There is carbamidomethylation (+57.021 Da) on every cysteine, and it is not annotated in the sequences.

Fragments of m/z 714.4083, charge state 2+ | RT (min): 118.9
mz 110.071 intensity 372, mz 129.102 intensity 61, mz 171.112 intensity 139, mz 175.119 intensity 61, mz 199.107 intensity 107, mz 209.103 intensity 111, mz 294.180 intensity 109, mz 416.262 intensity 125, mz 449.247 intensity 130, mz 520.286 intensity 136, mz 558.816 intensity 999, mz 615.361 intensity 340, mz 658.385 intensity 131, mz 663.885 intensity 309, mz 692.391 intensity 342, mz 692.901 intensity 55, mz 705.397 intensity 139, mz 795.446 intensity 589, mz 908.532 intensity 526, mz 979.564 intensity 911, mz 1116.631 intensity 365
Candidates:
1. TPLHALHLELGAR	85%
2. TPLHALHIELGAR	10%
Modified residues: none
Molecular formula: C64H106N20O17
Monoisotopic mass: 1426.8045 Da
Share of listed intensity explained: 92%
Backbone bonds with an ion: 9 of 12
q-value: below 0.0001
Taxon: Pseudomonas putida
Fragment annotation (top candidate): 175.12: y1, 416.26: y4, 658.39: y6, 795.45: y7, 908.53: y8, 979.56: y9, 1116.63: y10, 558.82: y10++, 615.36: y11++, 663.89: y12++, 199.11: b2, 449.25: b4, 520.29: b5, 294.18: b3-H2O, 171.11: a2, 705.40: prec-H2O++, 209.10: internal HA, 110.07: imm(H)

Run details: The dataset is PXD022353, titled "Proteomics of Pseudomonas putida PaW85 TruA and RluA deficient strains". Source organism: Pseudomonas putida KT2440. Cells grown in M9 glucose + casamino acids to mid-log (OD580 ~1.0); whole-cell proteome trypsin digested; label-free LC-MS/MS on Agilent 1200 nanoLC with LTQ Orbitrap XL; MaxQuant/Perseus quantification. Experimental condition: strain: PaW85 (KT2440 isogenic); material: whole cells; genotype: rluA deletion; medium: M9 glucose + casamino acids; time: mid-log phase. The protein sample was treated with trypsin for digestion. Mass spectrometer used: LTQ Orbitrap XL.